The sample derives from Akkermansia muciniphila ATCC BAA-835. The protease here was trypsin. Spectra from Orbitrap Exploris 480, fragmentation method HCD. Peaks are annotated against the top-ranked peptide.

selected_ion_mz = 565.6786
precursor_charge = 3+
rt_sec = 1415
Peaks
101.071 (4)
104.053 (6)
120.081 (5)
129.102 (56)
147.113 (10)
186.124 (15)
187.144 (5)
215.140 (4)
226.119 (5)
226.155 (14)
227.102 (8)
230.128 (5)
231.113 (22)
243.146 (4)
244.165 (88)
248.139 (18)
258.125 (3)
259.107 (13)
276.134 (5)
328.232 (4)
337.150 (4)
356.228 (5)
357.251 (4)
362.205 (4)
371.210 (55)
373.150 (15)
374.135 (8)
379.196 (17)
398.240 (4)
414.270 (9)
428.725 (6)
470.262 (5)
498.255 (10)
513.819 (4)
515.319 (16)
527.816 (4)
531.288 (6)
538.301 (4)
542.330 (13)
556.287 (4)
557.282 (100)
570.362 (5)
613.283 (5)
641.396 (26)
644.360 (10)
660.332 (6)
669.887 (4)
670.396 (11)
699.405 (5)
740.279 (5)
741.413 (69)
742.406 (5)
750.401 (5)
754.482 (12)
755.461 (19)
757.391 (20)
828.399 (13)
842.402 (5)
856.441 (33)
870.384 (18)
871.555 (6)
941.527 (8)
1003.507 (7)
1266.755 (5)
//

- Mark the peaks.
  [(129.102, "y1-H2O"), (147.113, "y1"), (186.124, "b2"), (226.119, "b3-NH3"), (226.155, "y2-H2O"), (243.146, "b3"), (244.165, "y2"), (328.232, "a4"), (356.228, "b4"), (357.251, "y3"), (527.816, "b10^2+"), (542.330, "y6"), (570.362, "b6"), (641.396, "y7"), (669.887, "b14^2+"), (670.396, "y13^2+"), (699.405, "b7"), (754.482, "y8"), (755.461, "y15^2+"), (941.527, "b9")]

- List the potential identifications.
  GKGLTIENKIVGGAIPK
ID confidence: 99%
Other contenders: none found
Probably co-isolated: QFDPETGLPK (2+), giving b2 276.134, y4 414.270, y5 515.319, y6 644.360, y7 741.413, y8 856.441, y9 1003.507